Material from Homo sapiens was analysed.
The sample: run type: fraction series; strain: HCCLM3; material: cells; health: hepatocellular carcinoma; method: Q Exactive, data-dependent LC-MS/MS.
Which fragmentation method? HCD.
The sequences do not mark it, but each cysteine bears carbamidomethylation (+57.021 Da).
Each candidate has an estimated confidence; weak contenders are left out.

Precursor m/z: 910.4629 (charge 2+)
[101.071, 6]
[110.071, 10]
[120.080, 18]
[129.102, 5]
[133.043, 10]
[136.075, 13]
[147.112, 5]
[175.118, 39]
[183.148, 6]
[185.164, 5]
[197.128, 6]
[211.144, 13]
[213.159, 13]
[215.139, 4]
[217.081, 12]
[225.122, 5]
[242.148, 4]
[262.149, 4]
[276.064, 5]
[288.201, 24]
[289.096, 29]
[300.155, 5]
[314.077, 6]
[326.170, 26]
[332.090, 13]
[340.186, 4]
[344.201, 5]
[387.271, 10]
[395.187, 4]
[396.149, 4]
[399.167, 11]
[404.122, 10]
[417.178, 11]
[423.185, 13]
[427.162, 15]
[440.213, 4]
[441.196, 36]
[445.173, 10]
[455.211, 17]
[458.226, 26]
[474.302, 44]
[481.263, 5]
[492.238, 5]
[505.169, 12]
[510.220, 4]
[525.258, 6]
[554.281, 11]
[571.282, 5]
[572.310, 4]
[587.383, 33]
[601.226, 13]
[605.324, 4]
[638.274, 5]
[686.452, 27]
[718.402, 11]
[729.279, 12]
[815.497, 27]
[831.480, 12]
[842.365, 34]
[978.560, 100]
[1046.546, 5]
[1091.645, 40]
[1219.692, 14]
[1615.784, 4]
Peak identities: 175.118 (y1), 288.201 (y2), 387.271 (y3), 474.302 (y4), 587.383 (y5), 686.452 (y6), 815.497 (y7), 978.560 (y8), 1091.645 (y9), 1219.692 (y10), 225.122 (b2), 326.170 (b3), 441.196 (b4), 601.226 (b5), 729.279 (b6), 842.365 (b7), 481.263 (y8-NH3 2+), 423.185 (b4-H2O), 197.128 (a2), 185.164 (VL-CO internal), 213.159 (VL internal), 215.139 (LT internal), 217.081 (TD internal), 242.148 (QI internal), 276.064 (DC internal), 289.096 (CQ internal), 404.122 (DCQ internal), 505.169 (TDCQ internal), 101.071 (imm(Q)), 133.043 (imm(C(cam))), 136.075 (imm(Y))
Leading candidate: [Gln->pyro-Glu]-QLTDCQIYEVLSVIR
Estimated confidence: 99%
Mods: cyclisation to pyroglutamate on the N-terminus
Molecular formula: C80H130N20O26S
Theoretical neutral mass: 1818.9186 Da
Precursor error: -4.0 ppm
Protein match: Dihydropyrimidinase-related protein 2 (DPYSL2, Q16555)
Residues: 175-189
Species: Homo sapiens
Neutral mass: 1818.911 Da
Order not shown by the fragments: Q1-L2